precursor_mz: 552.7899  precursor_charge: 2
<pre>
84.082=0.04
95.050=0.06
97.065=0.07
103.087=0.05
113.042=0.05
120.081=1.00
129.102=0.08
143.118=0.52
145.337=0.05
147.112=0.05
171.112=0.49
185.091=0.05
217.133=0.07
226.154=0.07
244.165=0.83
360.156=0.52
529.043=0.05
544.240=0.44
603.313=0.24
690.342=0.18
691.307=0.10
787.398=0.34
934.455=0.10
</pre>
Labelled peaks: 120.08 [immonium F], 244.17 [y2], 143.12 [a2], 360.16 [int. PFD], 171.11 [b2], 544.24 [int. PSPFD], 787.40 [y7], 603.31 [y5], 690.34 [y6], 934.46 [y8], 129.10 [y1-H2O], 226.15 [y2-H2O], 147.11 [y1], 185.09 [int. PS], 84.08 [immonium K-NH3]
Best hit: AVFPSPFDPK [99%]
Mods: none
Monoisotopic mass: 1103.5651 Da
Error: +0.1 ppm
Intensity explained: 91%
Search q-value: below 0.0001
Residues whose order the peaks leave open: A1-V2, P6-D8

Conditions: The origin of the sample is Chlamydomonas reinhardtii. Sample conditions: material: soluble secretome of mating gametes; extract: SDS-PAGE gel slice, tryptic digest. Proteins were cut into peptides with trypsin. Acquired on Orbitrap Fusion.